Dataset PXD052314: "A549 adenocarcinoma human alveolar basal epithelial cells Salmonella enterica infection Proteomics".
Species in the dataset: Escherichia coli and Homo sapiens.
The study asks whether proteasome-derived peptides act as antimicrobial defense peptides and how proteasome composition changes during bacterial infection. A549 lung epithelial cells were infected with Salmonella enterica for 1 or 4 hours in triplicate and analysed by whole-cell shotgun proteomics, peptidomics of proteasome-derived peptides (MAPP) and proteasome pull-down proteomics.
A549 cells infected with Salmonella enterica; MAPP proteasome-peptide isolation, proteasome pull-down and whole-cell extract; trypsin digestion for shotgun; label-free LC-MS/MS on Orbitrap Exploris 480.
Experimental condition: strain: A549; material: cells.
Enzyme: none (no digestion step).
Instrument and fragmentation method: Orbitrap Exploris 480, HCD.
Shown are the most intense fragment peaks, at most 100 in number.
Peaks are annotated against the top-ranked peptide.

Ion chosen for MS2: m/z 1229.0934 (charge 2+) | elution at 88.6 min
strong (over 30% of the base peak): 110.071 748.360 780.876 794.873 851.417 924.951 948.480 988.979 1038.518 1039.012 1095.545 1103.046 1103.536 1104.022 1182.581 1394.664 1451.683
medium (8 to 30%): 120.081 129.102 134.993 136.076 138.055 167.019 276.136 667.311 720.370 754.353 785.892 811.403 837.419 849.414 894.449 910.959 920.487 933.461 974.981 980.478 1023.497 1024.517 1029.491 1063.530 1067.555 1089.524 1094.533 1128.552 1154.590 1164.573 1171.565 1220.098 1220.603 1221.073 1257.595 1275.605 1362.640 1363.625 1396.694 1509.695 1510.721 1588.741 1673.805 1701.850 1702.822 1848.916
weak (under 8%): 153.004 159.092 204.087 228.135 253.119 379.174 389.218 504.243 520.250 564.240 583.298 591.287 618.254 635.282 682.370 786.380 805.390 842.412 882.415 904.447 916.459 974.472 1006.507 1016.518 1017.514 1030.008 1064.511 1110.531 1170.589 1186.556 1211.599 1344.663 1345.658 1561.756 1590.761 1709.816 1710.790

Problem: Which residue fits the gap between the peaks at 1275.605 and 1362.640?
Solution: The gap is 87.035, which matches serine (S), residue mass 87.032.

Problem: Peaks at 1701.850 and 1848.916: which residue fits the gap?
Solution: It works out to 147.066, which fits phenylalanine (F) (residue mass 147.068).

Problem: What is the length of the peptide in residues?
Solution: Length: 21 residues.

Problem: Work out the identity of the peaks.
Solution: [(253.12, "y2 +YA"), (1006.51, "y8"), (1063.53, "y9 +G"), (1275.61, "y11 +PD"), (1362.64, "y12 +S"), (1509.70, "y13 +F"), (1709.82, "y15 +TV"), (1164.57, "y20 2+"), (564.24, "b4"), (635.28, "b5 +A"), (748.36, "b6 +I"), (849.41, "b7 +T"), (948.48, "b8 +V"), (1095.55, "b9 +F"), (1182.58, "b10 +S"), (1394.66, "b12 +PD"), (1451.68, "b13 +G"), (1588.74, "b14 +H"), (794.87, "b14 2+"), (1701.85, "b15 +L"), (851.42, "b15 2+"), (1848.92, "b16 +F"), (924.95, "b16 2+"), (988.98, "b17 2+ +Q"), (1038.52, "b18 2+ +V"), (1103.05, "b19 2+ +E"), (591.29, "y5-H2O"), (1257.60, "y11-H2O"), (1590.76, "y14-H2O"), (1016.52, "y18-H2O 2+"), (618.25, "b5-NH3"), (842.41, "b15-H2O 2+"), (980.48, "b17-NH3 2+"), (1030.01, "b18-NH3 2+"), (1094.53, "b19-NH3 2+"), (720.37, "a6"), (920.49, "a8"), (1067.56, "a9"), (1154.59, "a10"), (1220.10, "prec-H2O 2+"), (228.14, "int. QV"), (276.14, "int. FQ"), (389.22, "int. LFQ"), (504.24, "int. FQVE"), (520.25, "int. PDGHL"), (110.07, "H immonium"), (120.08, "F immonium"), (136.08, "Y immonium"), (1039.01, "b18 2+ iso1"), (1220.60, "prec-H2O 2+ iso1")]

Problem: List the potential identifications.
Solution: [Acetyl]-SYDRAITVFSPDGHLFQVEYA
Chance of being right: 0.99

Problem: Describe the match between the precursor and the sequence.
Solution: The calculated value is m/z 1229.0897, and the resulting error is +3.0 ppm.

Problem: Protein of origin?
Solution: Proteasome subunit alpha type-7 (PSMA7, O14818, Homo sapiens), residues 2 to 22.

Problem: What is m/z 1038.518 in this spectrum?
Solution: Identity of m/z 1038.518: b18 2+ - the first 18 residues (SYDRAITVFSPDGHLFQV), charge 2+.

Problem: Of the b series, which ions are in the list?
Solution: b4, b5, b6, b7, b8, b9, b10, b12, b13, b14, b15, b16, b17, b18 and b19.